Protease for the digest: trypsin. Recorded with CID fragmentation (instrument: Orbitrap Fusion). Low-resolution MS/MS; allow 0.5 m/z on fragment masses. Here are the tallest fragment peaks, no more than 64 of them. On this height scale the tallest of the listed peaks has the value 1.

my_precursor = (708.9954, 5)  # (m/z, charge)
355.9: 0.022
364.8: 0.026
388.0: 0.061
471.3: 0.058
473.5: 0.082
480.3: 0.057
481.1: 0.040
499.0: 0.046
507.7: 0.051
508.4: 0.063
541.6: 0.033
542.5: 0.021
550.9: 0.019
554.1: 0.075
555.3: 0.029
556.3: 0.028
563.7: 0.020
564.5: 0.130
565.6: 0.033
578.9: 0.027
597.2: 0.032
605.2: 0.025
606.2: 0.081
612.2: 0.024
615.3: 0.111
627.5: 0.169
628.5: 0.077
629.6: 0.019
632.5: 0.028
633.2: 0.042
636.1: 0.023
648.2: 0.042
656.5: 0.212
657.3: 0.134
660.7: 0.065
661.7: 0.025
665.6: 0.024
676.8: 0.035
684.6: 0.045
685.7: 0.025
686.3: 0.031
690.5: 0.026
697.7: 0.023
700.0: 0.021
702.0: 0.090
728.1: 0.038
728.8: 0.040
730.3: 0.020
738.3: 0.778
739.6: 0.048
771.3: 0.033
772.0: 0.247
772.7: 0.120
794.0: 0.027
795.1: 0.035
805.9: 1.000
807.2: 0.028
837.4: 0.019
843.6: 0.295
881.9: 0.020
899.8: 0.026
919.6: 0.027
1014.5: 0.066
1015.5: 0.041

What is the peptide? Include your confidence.
1) (tmt)-AAVGVTGNDITTPPNK(tmt)EPPPS(ph)PEK(tmt)K(tmt), probable
2) (tmt)-AAVGVTGNDITT(ph)PPNK(tmt)EPPPSPEK(tmt)K(tmt), outside chance

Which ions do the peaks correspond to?
805.9 [y15+++] | 738.3 [y13+++] | 772.0 [y14+++] | 656.5 [b12-H2O++] | 627.5 [b5] | 628.5 [b5 iso1] | 1014.5 [b9] | 471.3 [b3] | 1015.5 [b9 iso1]